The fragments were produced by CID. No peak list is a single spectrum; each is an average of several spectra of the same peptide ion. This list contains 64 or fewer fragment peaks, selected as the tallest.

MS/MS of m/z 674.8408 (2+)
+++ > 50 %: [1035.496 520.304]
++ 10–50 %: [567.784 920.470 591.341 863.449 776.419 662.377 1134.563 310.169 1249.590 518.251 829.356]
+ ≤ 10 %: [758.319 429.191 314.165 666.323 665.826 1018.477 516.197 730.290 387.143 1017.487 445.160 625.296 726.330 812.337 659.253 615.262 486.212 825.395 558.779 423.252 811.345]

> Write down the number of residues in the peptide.
13 residues in total.

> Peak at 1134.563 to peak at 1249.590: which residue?
The spacing comes out at 115.027. That corresponds to aspartate (D), residue mass 115.027.

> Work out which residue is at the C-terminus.
Lysine (K)

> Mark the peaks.
310.169 = y2, 423.252 = y3, 520.304 = y4, 591.341 = y5, 662.377 = y6, 776.419 = y7, 863.449 = y8, 920.470 = y9, 1035.496 = y10, 518.251 = y10++, 1134.563 = y11, 567.784 = y11++, 1249.590 = y12, 625.296 = y12++, 314.165 = b3, 429.191 = b4, 486.212 = b5, 758.319 = b8, 829.356 = b9, 1017.487 = y10-H2O, 1018.477 = y10-NH3, 558.779 = y11-H2O++, 811.345 = b9-H2O, 812.337 = b9-NH3, 665.826 = precursor-H2O++, 666.323 = precursor-NH3++, 387.143 = internal DVN[Deamidated]G

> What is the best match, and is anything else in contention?
VDVN[Deamidated]GSNAAPIYK
Probability correct: 99%

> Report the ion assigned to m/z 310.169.
Assignment for m/z 310.169: y2, i.e. the last 2 residues (YK), charge 1+.